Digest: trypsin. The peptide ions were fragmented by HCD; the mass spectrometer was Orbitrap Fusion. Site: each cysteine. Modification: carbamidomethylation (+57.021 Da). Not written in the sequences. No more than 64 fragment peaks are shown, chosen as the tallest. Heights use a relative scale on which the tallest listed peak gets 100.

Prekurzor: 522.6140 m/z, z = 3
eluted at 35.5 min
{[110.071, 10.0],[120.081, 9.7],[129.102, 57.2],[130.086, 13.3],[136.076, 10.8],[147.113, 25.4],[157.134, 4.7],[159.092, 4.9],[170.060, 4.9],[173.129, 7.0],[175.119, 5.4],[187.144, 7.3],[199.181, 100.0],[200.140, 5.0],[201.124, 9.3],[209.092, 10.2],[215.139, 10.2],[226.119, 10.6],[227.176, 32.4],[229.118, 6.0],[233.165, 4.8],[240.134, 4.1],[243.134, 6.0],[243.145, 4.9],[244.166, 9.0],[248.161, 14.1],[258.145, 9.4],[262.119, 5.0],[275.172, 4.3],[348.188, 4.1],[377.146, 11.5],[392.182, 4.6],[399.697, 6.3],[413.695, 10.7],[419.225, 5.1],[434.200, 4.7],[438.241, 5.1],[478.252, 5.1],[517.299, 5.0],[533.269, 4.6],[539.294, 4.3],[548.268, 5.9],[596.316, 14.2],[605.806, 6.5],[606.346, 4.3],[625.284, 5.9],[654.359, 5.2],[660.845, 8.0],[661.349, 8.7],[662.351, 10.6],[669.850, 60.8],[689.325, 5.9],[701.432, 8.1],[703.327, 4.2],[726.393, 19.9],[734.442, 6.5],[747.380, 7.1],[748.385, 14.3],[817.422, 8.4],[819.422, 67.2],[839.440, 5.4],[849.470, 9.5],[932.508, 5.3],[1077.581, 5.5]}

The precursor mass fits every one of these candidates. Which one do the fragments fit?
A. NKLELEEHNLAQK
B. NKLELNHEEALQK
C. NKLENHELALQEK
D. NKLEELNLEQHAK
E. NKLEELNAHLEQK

E
Matched b and y fragment ions: 7 for A, 7 for B, 7 for C, 6 for D and 9 for E.

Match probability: 0.99
Peak identities:
- 110.07: imm(H)
- 129.10: y1-H2O
- 130.09: y1-NH3
- 147.11: y1
- 226.12: b2-NH3
- 243.15: b2
- 258.15: y2-NH3
- 275.17: y2
- 517.30: y4
- 605.81: y10++
- 654.36: y5
- 662.35: y11++
- 726.39: y12++
- 839.44: y7